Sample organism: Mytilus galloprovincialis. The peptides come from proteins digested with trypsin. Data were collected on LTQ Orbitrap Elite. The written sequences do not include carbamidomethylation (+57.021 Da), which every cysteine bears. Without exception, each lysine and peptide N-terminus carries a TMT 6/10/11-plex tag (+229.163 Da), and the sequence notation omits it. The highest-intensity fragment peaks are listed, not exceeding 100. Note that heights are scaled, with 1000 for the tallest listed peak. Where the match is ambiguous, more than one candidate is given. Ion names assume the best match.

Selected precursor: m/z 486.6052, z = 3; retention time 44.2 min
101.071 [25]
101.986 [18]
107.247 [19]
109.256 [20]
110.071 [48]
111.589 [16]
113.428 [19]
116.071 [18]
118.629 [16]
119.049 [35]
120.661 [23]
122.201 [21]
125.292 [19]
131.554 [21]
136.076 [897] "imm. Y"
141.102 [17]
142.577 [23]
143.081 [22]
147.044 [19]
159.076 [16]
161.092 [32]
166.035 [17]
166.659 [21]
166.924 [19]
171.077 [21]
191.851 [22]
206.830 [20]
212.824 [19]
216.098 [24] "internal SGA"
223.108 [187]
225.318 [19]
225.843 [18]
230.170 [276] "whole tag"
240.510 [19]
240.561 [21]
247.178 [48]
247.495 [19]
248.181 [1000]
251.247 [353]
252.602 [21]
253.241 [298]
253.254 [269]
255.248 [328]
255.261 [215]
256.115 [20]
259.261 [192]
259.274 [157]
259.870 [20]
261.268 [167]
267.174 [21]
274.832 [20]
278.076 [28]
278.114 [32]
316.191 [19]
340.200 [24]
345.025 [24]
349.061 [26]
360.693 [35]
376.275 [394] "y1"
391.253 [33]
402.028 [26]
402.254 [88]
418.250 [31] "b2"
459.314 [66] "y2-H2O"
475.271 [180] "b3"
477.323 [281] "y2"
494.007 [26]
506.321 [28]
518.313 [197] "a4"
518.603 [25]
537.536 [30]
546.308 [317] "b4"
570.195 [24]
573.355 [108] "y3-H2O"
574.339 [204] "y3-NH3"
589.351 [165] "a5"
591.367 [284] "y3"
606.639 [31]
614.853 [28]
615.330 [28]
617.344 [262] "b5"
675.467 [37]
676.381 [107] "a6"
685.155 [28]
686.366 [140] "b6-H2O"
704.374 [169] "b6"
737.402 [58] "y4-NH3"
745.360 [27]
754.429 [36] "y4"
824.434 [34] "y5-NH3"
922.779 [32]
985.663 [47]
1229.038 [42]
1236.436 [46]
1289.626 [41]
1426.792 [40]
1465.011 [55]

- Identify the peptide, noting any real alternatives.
  TSGAASYNTK (firm, 99%)

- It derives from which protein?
  VWFD domain-containing protein (MGAL_10B092382A, A0A8B6HNF8), residues 1058 to 1067.

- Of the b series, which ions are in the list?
  b2, b3, b4, b5 and b6.